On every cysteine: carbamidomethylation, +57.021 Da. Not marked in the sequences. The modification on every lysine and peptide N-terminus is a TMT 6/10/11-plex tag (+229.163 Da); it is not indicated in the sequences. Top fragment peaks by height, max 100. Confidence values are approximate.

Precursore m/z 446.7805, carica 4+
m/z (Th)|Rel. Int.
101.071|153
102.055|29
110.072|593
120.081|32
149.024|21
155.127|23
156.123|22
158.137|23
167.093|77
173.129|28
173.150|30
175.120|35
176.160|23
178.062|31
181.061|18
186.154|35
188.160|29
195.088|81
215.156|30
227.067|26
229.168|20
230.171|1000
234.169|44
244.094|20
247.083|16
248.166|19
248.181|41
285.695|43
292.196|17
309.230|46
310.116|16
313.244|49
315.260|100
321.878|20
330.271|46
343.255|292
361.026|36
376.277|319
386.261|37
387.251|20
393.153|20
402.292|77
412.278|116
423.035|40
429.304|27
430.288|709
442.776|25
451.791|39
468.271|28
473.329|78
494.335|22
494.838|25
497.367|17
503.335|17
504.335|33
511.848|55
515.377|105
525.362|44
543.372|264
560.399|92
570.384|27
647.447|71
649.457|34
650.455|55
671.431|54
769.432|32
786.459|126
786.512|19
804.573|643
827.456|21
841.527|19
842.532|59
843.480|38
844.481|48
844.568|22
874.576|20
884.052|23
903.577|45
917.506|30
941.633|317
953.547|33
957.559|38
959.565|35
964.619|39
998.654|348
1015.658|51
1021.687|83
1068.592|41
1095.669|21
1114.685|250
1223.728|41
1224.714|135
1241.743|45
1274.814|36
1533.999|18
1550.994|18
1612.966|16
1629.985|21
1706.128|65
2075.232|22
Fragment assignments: 376.28 y1 +K, 804.57 y3 +KA, 941.63 y4 +H, 998.65 y5 +G, 1241.74 y7 +QD, 343.26 b1 +L, 430.29 b2 +S, 543.37 b3 +L, 671.43 b4 +Q, 786.46 b5 +D, 843.48 b6 +G, 429.30 y2-H2O, 1095.67 y6-H2O, 1223.73 y7-H2O, 1224.71 y7-NH3, 412.28 b2-H2O, 525.36 b3-H2O, 769.43 b5-NH3, 315.26 a1, 402.29 a2, 515.38 a3, 167.09 int(GH-CO), 195.09 int(GH), 244.09 int(QD), 310.12 int(DGH), 101.07 imm Q, 110.07 imm H, 230.17 intact tag
Best match: LSLQDGHKAK
Confidence: 99%
Could also be: none close
Calculated mass: 1783.0925 Da
Intensity explained: 69%
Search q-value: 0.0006
Protein's organism: Homo sapiens
Observed mass: 1783.093 Da

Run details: Taxonomy: Homo sapiens. Recorded for this sample: strain: iPSC line with NKX2-1 GFP and SFTPC tdTomato reporters; material: iPSC-derived alveolar epithelial type 2 cells; genotype: doxycycline-inducible KRAS G12D in AAVS1; extract: whole proteome; tmt mix: doxycycline vs vehicle. Peptides were generated by digestion with trypsin. MS/MS acquired on Q Exactive HF-X. Fragment peaks have been charge-reduced to 1+ wherever their charge could be determined.